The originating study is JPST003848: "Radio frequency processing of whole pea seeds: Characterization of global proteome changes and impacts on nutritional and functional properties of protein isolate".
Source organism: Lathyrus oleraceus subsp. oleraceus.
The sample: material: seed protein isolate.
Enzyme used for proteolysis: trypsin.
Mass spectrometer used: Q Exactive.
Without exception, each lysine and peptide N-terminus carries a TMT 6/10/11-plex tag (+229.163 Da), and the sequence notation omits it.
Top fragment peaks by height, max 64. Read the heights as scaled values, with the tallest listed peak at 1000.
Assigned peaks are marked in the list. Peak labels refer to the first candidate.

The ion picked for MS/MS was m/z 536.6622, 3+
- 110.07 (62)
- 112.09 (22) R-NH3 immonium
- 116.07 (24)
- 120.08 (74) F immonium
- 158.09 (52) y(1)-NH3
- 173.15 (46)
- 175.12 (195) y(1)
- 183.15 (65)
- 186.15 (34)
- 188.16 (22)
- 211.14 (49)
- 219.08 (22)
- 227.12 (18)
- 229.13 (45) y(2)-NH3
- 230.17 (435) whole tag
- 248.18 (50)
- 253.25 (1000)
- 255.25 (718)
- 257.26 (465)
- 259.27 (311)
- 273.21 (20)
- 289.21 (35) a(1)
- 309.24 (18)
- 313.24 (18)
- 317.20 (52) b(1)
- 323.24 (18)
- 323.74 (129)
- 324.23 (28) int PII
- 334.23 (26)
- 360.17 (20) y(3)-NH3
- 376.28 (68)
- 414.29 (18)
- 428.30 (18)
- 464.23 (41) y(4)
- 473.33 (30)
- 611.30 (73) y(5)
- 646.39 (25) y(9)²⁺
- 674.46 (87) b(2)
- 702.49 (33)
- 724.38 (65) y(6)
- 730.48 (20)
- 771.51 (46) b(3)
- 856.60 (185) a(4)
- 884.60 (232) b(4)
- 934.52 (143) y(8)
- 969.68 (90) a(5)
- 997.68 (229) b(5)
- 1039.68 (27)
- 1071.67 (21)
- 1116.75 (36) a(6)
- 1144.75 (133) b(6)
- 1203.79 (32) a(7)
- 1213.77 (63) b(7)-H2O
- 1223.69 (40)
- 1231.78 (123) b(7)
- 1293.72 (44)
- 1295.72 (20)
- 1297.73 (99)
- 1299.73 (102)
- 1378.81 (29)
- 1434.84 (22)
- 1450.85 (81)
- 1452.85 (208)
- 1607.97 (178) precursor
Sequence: SKPIIFSMAR
How sure: 99%
Mods: only the fixed ones | Elemental formula: C68[13C]8H128N16[15N]2O17S | Mass error: +0.8 ppm | Intensity explained: 41% | Neutral mass: 1606.965 Da